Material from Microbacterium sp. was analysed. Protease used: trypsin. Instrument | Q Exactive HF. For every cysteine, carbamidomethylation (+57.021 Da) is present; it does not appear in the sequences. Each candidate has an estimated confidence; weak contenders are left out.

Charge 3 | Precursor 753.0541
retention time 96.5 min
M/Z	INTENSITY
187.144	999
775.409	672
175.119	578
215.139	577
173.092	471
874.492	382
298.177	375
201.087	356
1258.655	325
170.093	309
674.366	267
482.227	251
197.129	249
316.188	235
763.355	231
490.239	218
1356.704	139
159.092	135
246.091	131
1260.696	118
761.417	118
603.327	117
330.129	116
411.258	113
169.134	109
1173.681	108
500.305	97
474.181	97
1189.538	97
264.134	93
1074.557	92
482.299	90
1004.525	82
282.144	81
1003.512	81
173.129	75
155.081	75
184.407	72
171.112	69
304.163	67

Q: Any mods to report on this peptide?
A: Nope.

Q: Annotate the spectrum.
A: 155.081 = int(TA-H2O), 159.092 = imm(W), 173.092 = int(TA), 175.119 = y1, 187.144 = a2, 197.129 = b2-H2O, 201.087 = int(AE), 215.139 = b2, 264.134 = int(PPS-H2O), 282.144 = int(PPS), 298.177 = b3-H2O, 304.163 = y2, 316.188 = b3, 411.258 = b4-H2O, 482.227 = int(PPSAE), 482.299 = b5-H2O, 490.239 = y3, 500.305 = b5, 603.327 = y4, 674.366 = y5, 775.409 = y6, 874.492 = y7, 1003.512 = y8, 1004.525 = y8+i, 1074.557 = y9, 1258.655 = y11

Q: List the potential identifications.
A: TLTLAADDTPPSAEVTALWER
Confidence: 0.90

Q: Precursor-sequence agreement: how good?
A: Taking 753.0497 as the calculated m/z, the error equals +5.8 ppm.